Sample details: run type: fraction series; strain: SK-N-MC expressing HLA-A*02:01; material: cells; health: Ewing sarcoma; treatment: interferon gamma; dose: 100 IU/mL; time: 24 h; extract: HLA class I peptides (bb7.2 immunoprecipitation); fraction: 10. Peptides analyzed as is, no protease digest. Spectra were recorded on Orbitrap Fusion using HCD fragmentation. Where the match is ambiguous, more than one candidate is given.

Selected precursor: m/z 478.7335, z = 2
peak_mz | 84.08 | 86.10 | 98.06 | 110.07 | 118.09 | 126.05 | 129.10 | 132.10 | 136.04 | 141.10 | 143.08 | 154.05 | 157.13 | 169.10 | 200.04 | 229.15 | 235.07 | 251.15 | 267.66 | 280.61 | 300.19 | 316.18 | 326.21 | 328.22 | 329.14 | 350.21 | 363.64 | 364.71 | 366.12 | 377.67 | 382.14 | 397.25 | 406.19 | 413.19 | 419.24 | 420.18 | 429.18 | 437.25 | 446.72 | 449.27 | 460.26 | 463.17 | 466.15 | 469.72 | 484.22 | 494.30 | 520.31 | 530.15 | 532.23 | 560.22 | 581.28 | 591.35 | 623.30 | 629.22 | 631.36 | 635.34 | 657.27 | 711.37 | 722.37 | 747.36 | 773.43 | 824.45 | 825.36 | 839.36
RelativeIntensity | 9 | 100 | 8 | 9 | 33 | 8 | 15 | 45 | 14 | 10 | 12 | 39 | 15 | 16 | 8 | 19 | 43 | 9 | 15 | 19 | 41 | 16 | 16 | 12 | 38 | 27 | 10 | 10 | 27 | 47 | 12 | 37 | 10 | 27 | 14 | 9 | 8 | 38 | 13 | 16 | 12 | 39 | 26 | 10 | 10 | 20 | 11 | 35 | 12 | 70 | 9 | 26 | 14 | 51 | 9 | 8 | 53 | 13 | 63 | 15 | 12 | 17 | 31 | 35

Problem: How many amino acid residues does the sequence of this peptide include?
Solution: 9 amino acid residues.

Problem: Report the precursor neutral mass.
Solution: Neutral mass = 2 × (m/z − 1.00728) = 955.452 Da.

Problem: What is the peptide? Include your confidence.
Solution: SM[Oxidation]MPPPPAL
ID confidence: very strong

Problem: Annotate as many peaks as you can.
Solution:
  86.10 imm. L/I
  132.10 y1
  235.07 b2
  300.19 y3
  366.12 b3
  397.25 y4
  460.26 internal-PPPPA
  463.17 b4
  494.30 y5
  532.23 a5
  560.22 b5
  591.35 y6
  657.27 b6
  825.36 b8

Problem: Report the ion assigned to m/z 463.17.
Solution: That's b4 at m/z 463.17, in other words the first 4 residues (SMMP), charge 1+.

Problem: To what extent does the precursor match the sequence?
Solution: The expected m/z is 478.7326, making the error +1.8 ppm.

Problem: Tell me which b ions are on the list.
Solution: b2, b3, b4, b5, b6 and b8.